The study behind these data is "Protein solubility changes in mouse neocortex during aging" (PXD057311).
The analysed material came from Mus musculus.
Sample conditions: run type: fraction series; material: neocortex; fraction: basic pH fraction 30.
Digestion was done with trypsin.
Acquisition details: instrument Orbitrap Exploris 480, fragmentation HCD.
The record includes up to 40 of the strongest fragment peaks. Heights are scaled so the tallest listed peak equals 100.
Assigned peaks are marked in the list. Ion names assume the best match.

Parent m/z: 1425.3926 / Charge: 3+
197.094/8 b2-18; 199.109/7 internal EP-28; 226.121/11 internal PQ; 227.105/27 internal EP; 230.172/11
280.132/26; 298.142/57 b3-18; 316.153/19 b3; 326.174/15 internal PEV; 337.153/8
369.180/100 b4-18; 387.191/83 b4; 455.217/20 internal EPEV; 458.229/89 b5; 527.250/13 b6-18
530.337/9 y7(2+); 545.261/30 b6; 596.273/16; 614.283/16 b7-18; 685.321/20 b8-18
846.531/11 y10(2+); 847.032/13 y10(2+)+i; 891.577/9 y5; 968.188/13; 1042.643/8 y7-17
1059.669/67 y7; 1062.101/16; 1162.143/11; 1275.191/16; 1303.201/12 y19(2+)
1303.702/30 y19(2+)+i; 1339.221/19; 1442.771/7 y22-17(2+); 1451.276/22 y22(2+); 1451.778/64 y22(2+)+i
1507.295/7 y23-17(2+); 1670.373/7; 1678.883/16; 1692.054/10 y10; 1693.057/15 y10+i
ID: (ac)-ATTAASSASEPEVEPQAGPEAEGEEDEAK(tmtpro)PAGVQRK(tmtpro) (fairly high, 90%)
Formula: C167[13C]14H291N45[15N]4O69 | Calculated monoisotopic mass: 4273.1119 Da | Precursor error: +10.3 ppm | Cleavages seen: 9 of 35 | Protein match: Spliceosome associated factor 3, U4/U6 recycling protein (Sart3, Q9JLI8) | Protein positions: 2-37 | Order not shown by the fragments: A1-T3, S7-E14, P15-A17, G18-D26, E27-K29, P30-A31, G32-K36